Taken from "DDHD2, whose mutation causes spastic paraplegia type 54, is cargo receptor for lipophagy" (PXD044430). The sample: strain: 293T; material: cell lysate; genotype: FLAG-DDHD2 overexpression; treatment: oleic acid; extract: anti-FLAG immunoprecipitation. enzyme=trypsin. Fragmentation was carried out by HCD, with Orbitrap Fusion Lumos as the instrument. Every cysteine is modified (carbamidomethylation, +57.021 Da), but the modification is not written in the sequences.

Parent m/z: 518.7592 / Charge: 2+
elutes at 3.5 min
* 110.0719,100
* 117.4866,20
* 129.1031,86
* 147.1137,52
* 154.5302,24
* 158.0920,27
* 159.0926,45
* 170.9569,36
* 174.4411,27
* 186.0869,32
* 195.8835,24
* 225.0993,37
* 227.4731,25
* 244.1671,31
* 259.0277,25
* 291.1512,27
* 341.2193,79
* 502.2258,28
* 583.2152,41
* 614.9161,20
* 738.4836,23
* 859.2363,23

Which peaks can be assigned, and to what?
110.0719  imm H
129.1031  y1-18
147.1137  y1
225.0993  b2
244.1671  y2
341.2193  y3
583.2152  b6

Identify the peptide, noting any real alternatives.
HSEGGDIPPK
Confidence: very strong